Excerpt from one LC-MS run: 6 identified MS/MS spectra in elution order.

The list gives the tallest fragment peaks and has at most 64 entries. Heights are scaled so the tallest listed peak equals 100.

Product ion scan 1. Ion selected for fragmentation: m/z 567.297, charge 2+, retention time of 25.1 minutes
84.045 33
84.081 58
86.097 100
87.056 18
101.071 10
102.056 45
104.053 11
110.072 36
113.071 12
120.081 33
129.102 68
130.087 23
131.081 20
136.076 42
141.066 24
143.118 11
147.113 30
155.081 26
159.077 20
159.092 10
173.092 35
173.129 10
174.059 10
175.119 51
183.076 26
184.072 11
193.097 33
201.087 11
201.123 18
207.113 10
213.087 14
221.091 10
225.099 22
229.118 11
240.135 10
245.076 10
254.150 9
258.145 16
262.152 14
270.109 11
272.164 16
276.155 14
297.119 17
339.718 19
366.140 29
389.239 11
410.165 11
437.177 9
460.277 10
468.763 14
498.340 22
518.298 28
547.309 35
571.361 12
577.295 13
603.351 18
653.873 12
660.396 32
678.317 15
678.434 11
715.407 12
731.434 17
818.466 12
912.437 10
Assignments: 147.113 y1 +K, 276.155 y2 +E, 389.239 y3 +L, 460.277 y4 +A, 547.309 y5 +S, 660.396 y6 +L, 731.434 y7 +A, 818.466 y8 +S, 201.087 b2 +EA, 129.102 y1-H2O, 130.087 y1-NH3, 258.145 y2-H2O, 183.076 b2-H2O, 297.119 b3-H2O, 102.056 a1, 173.092 a2, 84.045 E-H2O immonium, 84.081 K-NH3 immonium, 86.097 L/I immonium, 87.056 N immonium
Candidate: EANSALSALEK picked at isotope +1
ID confidence: 99%
Molecular formula: C47H81N13O19; Backbone bonds with an ion: 9 of 10; Order not fixed by the main ion series: E1-A2

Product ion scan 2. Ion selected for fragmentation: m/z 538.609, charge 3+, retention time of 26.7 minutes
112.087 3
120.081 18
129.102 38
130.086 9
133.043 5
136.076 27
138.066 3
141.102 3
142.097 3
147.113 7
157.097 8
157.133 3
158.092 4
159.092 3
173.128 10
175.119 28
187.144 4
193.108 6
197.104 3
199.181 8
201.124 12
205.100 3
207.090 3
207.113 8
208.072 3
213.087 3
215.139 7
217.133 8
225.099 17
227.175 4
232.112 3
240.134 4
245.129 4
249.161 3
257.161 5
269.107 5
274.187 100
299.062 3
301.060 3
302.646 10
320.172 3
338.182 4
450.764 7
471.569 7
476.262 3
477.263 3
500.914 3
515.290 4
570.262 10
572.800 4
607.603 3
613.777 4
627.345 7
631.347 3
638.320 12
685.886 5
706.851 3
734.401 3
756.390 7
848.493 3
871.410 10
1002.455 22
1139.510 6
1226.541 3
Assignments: 175.119 y1 +R, 274.187 y2 +V, 631.347 y5 +LED, 450.764 y7²⁺ +LR, 515.290 y8²⁺ +E, 572.800 y9²⁺ +D, 638.320 y10²⁺ +M, 706.851 y11²⁺ +H, 471.569 y11³⁺, 201.124 b2 +LS, 338.182 b3 +H, 158.092 y1-NH3, 257.161 y2-NH3, 320.172 b3-H2O, 173.128 a2, 112.087 R-NH3 immonium
Candidate: LSHMDELRLEDVR picked at isotope +1
ID confidence: 99%
Molecular formula: C67H113N21O23S; Backbone bonds with an ion: 8 of 12; Order not fixed by the main ion series: L1-S2, L7-R8, L9-D11

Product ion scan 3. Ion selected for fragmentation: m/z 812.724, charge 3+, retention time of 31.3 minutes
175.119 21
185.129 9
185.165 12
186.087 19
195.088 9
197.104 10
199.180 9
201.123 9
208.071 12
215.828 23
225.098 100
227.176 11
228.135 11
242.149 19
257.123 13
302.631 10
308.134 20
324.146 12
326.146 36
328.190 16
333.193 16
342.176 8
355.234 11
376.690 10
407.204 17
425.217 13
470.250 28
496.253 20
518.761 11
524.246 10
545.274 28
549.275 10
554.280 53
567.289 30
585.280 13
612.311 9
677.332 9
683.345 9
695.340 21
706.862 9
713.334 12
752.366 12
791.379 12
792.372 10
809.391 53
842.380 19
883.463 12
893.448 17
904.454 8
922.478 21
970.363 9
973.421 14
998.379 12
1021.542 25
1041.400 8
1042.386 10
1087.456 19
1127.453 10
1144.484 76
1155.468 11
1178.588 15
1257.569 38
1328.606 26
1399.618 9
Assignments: 333.193 y2 +WK, 470.250 y3 +H, 585.280 y4 +D, 713.334 y5 +Q, 842.380 y6 +E, 973.421 y7 +M, 1087.456 y8 +N, 1144.484 y9 +G, 1257.569 y10 +L, 1328.606 y11 +A, 225.098 b2 +SH, 326.146 b3 +T, 425.217 b4 +V, 496.253 b5 +A, 567.289 b6 +A, 695.340 b7 +Q, 752.366 b8 +G, 376.690 b8²⁺, 809.391 b9 +G, 922.478 b10 +I, 518.761 b11²⁺ +N, 554.280 b12²⁺ +A, 1178.588 b13 +A, 1127.453 y9-NH3, 308.134 b3-H2O, 407.204 b4-H2O, 549.275 b6-H2O, 677.332 b7-H2O, 791.379 b9-H2O, 792.372 b9-NH3, 904.454 b10-H2O, 545.274 b12-H2O²⁺, 197.104 a2, 185.129 internal AL, 186.087 internal QG, 201.123 internal TV, 228.135 internal IN, 242.149 internal VAA, 257.123 internal AQG, 324.146 internal HW, 342.176 internal GGIN
Candidate: SHTVAAQGGINAALGNMEQDHWK picked at isotope +1
ID confidence: 99%
Molecular formula: C103H159N33O34S; Backbone bonds with an ion: 20 of 22; Order not fixed by the main ion series: S1-H2, W22-K23

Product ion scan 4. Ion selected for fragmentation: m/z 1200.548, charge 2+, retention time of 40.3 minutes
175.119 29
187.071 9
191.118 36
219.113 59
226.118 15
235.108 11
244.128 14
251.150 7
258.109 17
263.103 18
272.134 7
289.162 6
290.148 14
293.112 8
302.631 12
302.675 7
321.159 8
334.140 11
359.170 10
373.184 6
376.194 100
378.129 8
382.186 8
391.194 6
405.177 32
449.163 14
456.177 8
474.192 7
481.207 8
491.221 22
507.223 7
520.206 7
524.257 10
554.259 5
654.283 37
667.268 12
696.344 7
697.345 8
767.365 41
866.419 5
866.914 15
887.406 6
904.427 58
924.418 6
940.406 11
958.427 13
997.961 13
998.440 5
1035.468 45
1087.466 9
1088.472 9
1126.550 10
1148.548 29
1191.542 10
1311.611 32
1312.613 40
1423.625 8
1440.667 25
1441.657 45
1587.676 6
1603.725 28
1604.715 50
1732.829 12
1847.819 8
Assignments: 175.119 y1 +R, 289.162 y2 +N, 376.194 y3 +S, 491.221 y4 +D, 654.283 y5 +Y, 767.365 y6 +L, 904.427 y7 +H, 1035.468 y8 +M, 1148.548 y9 +L, 1311.611 y10 +Y, 1440.667 y11 +E, 1603.725 y12 +Y, 866.419 y13²⁺ +K, 219.113 b2 +FA, 290.148 b3 +A, 405.177 b4 +D, 667.268 b6 +FD, 958.427 b8 +KY, 1087.466 b9 +E, 359.170 y3-NH3, 474.192 y4-NH3, 887.406 y7-NH3, 1423.625 y11-NH3, 272.134 b3-H2O, 940.406 b8-H2O, 191.118 a2, 187.071 internal AD, 235.108 internal DF-CO, 244.128 internal DK, 251.150 internal HL, 258.109 internal AAD, 263.103 internal DF, 293.112 internal YE, 334.140 internal ADF, 378.129 internal DFD, 391.194 internal FDK, 449.163 internal ADFD, 456.177 internal YEY, 554.259 internal FDKY, 866.914 y13²⁺ iso1, 1088.472 b9 iso1, 1312.613 y10 iso1, 1604.715 y12 iso1
Candidate: FAADFDKYEYLMHLYDSNR picked at isotope +2
ID confidence: 99%
Molecular formula: C110H152N26O33S; Backbone bonds with an ion: 16 of 18; Order not fixed by the main ion series: F1-A2, F5-D6

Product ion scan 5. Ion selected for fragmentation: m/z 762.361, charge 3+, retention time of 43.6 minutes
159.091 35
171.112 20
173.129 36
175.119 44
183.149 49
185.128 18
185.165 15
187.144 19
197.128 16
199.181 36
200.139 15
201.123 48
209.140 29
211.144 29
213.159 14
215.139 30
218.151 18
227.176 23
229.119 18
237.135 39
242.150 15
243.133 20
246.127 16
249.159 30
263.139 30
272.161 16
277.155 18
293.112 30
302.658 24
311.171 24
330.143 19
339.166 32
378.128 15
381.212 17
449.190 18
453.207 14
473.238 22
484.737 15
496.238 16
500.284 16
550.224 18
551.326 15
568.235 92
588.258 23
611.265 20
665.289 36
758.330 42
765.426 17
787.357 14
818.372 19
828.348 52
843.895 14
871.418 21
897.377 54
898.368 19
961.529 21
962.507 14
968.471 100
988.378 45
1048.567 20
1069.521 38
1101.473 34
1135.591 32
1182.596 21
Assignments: 218.151 y2 +AK, 381.212 y3 +Y, 496.238 y4 +D, 611.265 y5 +D, 758.330 y6 +F, 871.418 y7 +I, 968.471 y8 +P, 484.737 y8²⁺, 1069.521 y9 +T, 1182.596 y10 +L, 237.135 b2 +HV, 453.207 b4 +SE, 568.235 b5 +D, 665.289 b6 +P, 828.348 b7 +Y, 988.378 b8 +C[Carbamidomethyl], 1101.473 b9 +I, 200.139 y2-H2O, 201.123 y2-NH3, 550.224 b5-H2O, 209.140 a2, 183.149 internal PI-CO, 187.144 internal LT-CO, 197.128 internal LT-H2O, 199.181 internal IL-CO, 211.144 internal PI, 215.139 internal LT, 227.176 internal IL, 378.128 internal FDD, 473.238 internal PIFD
Candidate: HVSEDPYC[Carbamidomethyl]ILTPIFDDYAK picked at isotope +2
ID confidence: 99%
Molecular formula: C104H151N23O33S; Backbone bonds with an ion: 15 of 18; Order not fixed by the main ion series: H1-V2, S3-E4, A18-K19

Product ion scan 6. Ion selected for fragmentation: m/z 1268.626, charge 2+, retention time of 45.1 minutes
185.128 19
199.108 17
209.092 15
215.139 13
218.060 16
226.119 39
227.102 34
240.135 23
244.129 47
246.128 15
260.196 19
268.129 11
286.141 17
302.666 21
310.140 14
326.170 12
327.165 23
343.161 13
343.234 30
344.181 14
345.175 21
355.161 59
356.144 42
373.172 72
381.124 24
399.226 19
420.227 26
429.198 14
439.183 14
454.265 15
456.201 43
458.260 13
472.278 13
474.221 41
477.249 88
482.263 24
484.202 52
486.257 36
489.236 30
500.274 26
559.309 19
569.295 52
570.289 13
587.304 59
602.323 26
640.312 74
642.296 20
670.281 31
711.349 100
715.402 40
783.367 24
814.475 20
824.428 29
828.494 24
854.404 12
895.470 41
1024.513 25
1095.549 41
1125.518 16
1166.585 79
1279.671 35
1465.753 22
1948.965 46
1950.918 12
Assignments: 260.196 y2 +IK, 420.227 y3 +C[Carbamidomethyl], 477.249 y4 +G, 640.312 y5 +Y, 711.349 y6 +A, 824.428 y7 +I, 895.470 y8 +A, 1024.513 y9 +E, 1095.549 y10 +A, 1166.585 y11 +A, 1279.671 y12 +I, 1465.753 y13 +W, 244.129 b2 +DK, 373.172 b3 +E, 486.257 b4 +L, 587.304 b5 +T, 226.119 b2-H2O, 227.102 b2-NH3, 355.161 b3-H2O, 356.144 b3-NH3, 569.295 b5-H2O, 345.175 a3, 458.260 a4, 559.309 a5, 185.128 internal IA, 199.108 internal TP, 215.139 internal LT, 218.060 internal GC[Carbamidomethyl], 326.170 internal ELT-H2O, 343.161 internal AAEA, 344.181 internal ELT, 381.124 internal YGC[Carbamidomethyl], 472.278 internal KELT, 484.202 internal PEEQ, 670.281 internal PEEQW, 783.367 internal PEEQWI
Candidate: DKELTPEEQWIAAEAIAYGC[Carbamidomethyl]IK picked at isotope +1
ID confidence: 99%
Molecular formula: C113H175N27O37S; Backbone bonds with an ion: 16 of 21; Order not fixed by the main ion series: D1-K2, P6-Q9, I21-K22

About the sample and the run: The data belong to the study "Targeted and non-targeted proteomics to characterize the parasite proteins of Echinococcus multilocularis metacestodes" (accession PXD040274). Organism(s): Echinococcus multilocularis. The sample: material: metacestode vesicle tissue; method: nanoLC C18, Q Exactive, data-dependent label-free. The digestion used trypsin. Fragmentation: HCD.